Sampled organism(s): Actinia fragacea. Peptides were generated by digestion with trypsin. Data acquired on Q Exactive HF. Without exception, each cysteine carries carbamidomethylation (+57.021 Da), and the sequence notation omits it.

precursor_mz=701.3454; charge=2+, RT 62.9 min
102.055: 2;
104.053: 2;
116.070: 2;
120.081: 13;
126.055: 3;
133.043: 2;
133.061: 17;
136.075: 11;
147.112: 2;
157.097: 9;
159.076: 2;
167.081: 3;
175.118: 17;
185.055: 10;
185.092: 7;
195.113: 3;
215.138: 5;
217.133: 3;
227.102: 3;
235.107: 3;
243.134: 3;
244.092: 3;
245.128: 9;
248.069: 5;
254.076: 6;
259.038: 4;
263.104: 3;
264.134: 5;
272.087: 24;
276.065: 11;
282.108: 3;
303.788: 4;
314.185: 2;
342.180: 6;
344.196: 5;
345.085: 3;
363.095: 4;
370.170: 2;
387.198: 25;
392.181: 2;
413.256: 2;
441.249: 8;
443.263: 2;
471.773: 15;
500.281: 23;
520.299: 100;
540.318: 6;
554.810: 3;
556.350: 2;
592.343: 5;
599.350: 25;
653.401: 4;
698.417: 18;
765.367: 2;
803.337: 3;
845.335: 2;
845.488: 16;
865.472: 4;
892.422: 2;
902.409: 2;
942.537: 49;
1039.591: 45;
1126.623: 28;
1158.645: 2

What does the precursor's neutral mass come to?
Computed: 1400.676 Da. Method: (m/z − 1.00728) × 2.

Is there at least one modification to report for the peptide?
No, nothing to report.

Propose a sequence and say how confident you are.
DCSPPFVVLPDR, probability 0.99

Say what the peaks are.
imm(F) 120.081
imm(C(cam)) 133.043
int(SP-CO) 157.097
int(SP-H2O) 167.081
y1 175.118
int(SP) 185.092
int(PP) 195.113
int(PF-CO) 217.133
int(PF) 245.128
a2 248.069
b2 276.065
int(PPF) 342.180
int(PFV) 344.196
b3-H2O 345.085
b3 363.095
y3-NH3 370.170
y3 387.198
int(PPFV) 441.249
int(PFVV) 443.263
y8 2+ 471.773
y4 500.281
y9 2+ 520.299
int(PPFVV) 540.318
y10-H2O 2+ 554.810
int(PFVVL) 556.350
y5 599.350
int(PPFVVL) 653.401
y6 698.417
b7 803.337
y7 845.488
b8 902.409
y8 942.537
y9 1039.591
y10 1126.623

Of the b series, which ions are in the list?
b2, b3, b7 and b8.

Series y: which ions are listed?
y1, y3, y4, y5, y6, y7, y8, y9 and y10.

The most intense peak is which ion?
The annotation at m/z 520.299 is y9 2+, which stands for the last 9 residues (PPFVVLPDR), charge 2+.

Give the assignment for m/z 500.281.
At m/z 500.281 the ion is y4, which denotes the last 4 residues (LPDR), charge 1+.